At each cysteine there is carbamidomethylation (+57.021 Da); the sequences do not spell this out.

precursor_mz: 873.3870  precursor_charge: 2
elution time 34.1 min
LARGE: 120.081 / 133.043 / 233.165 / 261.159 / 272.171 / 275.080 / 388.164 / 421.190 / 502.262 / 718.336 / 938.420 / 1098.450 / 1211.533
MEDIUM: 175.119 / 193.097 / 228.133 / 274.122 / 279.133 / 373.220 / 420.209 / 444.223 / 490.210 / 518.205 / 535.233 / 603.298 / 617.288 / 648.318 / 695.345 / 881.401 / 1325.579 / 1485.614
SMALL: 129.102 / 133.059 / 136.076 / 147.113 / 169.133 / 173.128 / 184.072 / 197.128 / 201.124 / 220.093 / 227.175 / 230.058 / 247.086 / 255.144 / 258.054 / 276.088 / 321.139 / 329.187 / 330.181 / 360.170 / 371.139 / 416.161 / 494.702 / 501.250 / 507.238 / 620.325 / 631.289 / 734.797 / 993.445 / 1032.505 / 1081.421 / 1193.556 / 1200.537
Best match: FICNLCGYTDETPR
Confidence: near certain
Modified residues: only the fixed ones; Formula: C74H112N20O25S2; Error: +2.6 ppm; Explained intensity: 81%; Backbone bonds with an ion: 12 of 13; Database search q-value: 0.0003; Order not fixed by the main ion series: F1-I2
Peak labels: {"120.081": "Imm-F", "133.043": "Imm-C(cam)", "136.076": "Imm-Y", "175.119": "y1", "228.133": "int. NL", "233.165": "a2", "247.086": "int. CN-CO", "255.144": "y2-NH3", "261.159": "b2", "272.171": "y2", "274.122": "int. IC", "275.080": "int. CN", "373.220": "y3", "388.164": "int. ICN", "421.190": "b3", "501.250": "int. ICNL", "502.262": "y4", "507.238": "a4", "518.205": "b4-NH3", "535.233": "b4", "617.288": "y5", "620.325": "a5", "631.289": "b5-NH3", "648.318": "b5", "718.336": "y6", "734.797": "y12-NH3^2", "881.401": "y7", "938.420": "y8", "1081.421": "y9-NH3", "1098.450": "y9", "1211.533": "y10", "1325.579": "y11", "1485.614": "y12"}

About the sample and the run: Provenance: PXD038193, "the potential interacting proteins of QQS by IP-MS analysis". Taxonomy: Arabidopsis thaliana. Sample details: material: anthers; time: flower stage 12-15; genotype: wild type; extract: anti-FLAG immunoprecipitation. Digestion enzyme: trypsin. Instrument used: LTQ. Fragmentation used: HCD.